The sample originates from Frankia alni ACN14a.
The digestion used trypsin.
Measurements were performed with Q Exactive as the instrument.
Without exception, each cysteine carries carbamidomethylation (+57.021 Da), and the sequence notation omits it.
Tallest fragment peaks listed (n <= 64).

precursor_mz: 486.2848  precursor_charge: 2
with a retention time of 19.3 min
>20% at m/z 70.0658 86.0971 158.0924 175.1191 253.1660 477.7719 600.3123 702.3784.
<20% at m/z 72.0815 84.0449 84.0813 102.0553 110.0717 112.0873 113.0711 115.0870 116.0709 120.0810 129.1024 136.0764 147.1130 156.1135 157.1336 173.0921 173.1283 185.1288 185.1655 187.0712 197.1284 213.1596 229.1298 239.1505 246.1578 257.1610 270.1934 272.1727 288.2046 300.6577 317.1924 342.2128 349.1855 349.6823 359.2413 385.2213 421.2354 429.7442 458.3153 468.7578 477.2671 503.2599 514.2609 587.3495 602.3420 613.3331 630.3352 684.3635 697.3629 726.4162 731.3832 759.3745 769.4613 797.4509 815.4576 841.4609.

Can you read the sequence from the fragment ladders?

Precursor m/z 486.2848, charge 2+, neutral mass 970.555 Da.

Start at 19.018 (water plus a proton) and follow the y series from the C-terminus:
y1 175.1191: +156.1013 = R
y2 246.1578: +71.0387 = A
y3 359.2413: +113.0835 = L/I
y4 458.3153: +99.0740 = V
y5 587.3495: +129.0342 = E
y6 702.3784: +115.0289 = D
Mass difference, last y ion to MH+: 269.18 = possibly L/I + R (order not shown)

Stepping through the b ions from the N-terminus, beginning from a proton (1.007):
b2 270.1934: +269.1861 = possibly L/I + R (order not shown)
b3 385.2213: +115.0279 = D
b4 514.2609: +129.0396 = E
b5 613.3331: +99.0722 = V
b6 726.4162: +113.0831 = L/I
b7 797.4509: +71.0347 = A
Final b -> MH+ less water: 156.10 = R

So far the sequence reads [269.1861 Da]DEVLAR, with masses in place of the unread parts. Each L may be isoleucine.

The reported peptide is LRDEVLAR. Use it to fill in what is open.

- LR: calculated 269.185, observed 269.1861
Whole peptide: calculated 970.556 Da, measured 970.555.

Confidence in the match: 99%
Fragment annotation:
72.0815: Imm-V
84.0449: Imm-E-H2O
86.0971: Imm-L/I
102.0553: Imm-E
112.0873: Imm-R-NH3
157.1336: int(LA-CO)
158.0924: y1-NH3
175.1191: y1
185.1288: int(LA)
185.1655: int(VL-CO)
213.1596: int(VL)
229.1298: y2-NH3
246.1578: y2
253.1660: b2-NH3
270.1934: b2
342.2128: y3-NH3
359.2413: y3
385.2213: b3
421.2354: y7-NH3 2+
429.7442: y7 2+
458.3153: y4
477.7719: precursor-NH3 2+
514.2609: b4
587.3495: y5
613.3331: b5
684.3635: y6-H2O
702.3784: y6
726.4162: b6
769.4613: a7
797.4509: b7
841.4609: y7-NH3